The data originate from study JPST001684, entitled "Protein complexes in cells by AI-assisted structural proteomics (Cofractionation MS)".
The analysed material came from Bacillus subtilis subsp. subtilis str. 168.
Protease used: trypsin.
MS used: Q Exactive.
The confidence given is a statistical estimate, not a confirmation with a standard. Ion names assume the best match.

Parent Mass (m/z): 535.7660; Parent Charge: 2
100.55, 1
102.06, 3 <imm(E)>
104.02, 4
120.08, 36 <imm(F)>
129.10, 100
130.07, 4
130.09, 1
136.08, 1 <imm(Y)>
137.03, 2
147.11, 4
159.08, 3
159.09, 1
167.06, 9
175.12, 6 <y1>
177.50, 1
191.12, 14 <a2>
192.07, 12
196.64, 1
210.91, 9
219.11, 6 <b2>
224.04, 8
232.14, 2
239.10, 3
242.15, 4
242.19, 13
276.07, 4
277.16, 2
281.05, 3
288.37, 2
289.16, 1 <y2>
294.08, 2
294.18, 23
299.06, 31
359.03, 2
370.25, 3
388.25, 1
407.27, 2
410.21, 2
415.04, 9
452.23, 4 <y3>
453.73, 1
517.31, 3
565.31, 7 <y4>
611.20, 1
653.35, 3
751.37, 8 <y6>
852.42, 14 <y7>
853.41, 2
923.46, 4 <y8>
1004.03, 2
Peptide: FATGELYNR - secure, 99%
Elemental formula: C48H71N13O15
Calculated mass: 1069.5193 Da
Matched intensity: 27%
Bonds covered: 7 of 8
Taxon: Bacillus subtilis
Observed mass: 1069.517 Da
Order not shown by the fragments: G4-E5